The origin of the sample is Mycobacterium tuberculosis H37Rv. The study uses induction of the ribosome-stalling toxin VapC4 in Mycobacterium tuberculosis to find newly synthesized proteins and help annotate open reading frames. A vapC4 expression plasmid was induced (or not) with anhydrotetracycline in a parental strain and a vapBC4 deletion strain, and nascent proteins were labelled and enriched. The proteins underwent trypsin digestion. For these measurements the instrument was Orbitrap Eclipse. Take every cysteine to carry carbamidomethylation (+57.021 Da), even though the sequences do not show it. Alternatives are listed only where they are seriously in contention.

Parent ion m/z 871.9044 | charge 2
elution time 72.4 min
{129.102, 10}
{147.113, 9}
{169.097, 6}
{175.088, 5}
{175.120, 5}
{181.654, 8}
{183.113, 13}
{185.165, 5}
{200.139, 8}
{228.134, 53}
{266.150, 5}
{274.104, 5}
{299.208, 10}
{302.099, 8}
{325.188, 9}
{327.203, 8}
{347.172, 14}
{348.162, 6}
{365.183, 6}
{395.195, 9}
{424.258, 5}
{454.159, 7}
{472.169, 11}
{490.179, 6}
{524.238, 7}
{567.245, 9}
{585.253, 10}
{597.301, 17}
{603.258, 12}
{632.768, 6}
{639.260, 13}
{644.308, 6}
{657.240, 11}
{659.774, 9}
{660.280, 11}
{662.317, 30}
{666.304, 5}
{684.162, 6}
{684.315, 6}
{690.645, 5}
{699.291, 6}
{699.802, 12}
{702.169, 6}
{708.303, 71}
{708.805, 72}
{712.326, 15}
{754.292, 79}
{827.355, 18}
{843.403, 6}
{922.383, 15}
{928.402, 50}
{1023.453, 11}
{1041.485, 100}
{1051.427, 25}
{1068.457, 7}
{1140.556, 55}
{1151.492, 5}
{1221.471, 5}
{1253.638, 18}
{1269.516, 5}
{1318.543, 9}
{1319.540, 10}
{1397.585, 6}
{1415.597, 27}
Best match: ADDSTLVLTDDYASTR
Conf.: very high, 99%
PTMs: none
Molecular formula: C72H115N19O31
Theoretical neutral mass: 1741.8006 Da
Bond coverage: 9 of 15
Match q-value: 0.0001
Protein match: FHA domain-containing protein FhaB (fhaB, P9WJB5)
Location: 88-103
Observed mass: 1741.794 Da
Order taken from the database: A1-D3, S4-T5, Y12-T15
Ions assigned:
175.120,y1
274.104,a3
302.099,b3
472.169,b5-H2O
490.179,b5
585.253,b6-H2O
597.301,y5
603.258,b6
684.315,b7-H2O
712.326,y6
827.355,y7
928.402,y8
1041.485,y9
1140.556,y10
1253.638,y11